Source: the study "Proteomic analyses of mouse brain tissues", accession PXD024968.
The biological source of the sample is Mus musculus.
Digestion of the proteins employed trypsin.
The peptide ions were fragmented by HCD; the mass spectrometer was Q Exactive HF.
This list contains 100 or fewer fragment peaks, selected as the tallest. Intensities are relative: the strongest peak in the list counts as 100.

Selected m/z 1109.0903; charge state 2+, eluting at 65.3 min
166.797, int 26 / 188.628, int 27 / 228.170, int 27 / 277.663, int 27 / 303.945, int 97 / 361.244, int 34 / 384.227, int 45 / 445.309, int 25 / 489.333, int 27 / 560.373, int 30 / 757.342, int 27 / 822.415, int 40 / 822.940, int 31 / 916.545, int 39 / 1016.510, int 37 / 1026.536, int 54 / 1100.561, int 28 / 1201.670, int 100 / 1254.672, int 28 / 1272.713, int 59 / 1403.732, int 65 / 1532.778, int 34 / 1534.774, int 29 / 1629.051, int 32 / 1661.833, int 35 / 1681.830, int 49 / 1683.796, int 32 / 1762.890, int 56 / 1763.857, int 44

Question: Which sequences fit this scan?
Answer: VKNLTEEMAGLDENIAKLTK, 99%

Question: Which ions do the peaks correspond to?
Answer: 228.170 -> b2, 361.244 -> y3, 489.333 -> y4, 560.373 -> y5, 822.415 -> y15-H2O(2+), 916.545 -> y8, 1016.510 -> b9, 1100.561 -> precursor-NH3(2+), 1201.670 -> y11, 1272.713 -> y12, 1403.732 -> y13, 1532.778 -> y14, 1661.833 -> y15, 1762.890 -> y16

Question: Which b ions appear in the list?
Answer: b2 and b9.

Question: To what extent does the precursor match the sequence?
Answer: -2.8 ppm, based on a calculated m/z of 1109.0934.

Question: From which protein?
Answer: Myosin-4 (Myh4, Q5SX39), residues 979 to 998 (shared; other genes: 1).